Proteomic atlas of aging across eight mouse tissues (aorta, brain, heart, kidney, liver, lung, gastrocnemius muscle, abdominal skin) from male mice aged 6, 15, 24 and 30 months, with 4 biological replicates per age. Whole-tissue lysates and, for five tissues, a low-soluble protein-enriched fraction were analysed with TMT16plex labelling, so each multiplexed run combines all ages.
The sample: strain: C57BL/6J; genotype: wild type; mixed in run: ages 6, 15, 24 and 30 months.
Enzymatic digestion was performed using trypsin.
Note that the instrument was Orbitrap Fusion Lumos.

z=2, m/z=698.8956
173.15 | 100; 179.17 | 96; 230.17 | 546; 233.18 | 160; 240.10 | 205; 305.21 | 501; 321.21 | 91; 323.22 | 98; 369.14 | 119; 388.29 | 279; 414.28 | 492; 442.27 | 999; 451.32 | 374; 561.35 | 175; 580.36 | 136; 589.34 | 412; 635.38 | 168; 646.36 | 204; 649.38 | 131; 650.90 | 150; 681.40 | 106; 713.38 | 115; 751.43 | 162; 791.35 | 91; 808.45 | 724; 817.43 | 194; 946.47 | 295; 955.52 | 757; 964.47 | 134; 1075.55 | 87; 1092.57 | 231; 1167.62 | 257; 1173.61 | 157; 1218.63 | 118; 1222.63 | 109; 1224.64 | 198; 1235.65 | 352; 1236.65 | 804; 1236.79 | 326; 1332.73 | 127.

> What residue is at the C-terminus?
The residue is lysine (K).

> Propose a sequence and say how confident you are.
[TMTpro]-HFGGNEK[TMTpro]
How sure: 95%

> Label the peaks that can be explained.
305.21 cleaved tag
414.28 a1
442.27 b1
451.32 y1
561.35 a2
580.36 y2
589.34 b2
646.36 b3
751.43 y4
808.45 y5
817.43 b5
946.47 b6
955.52 y6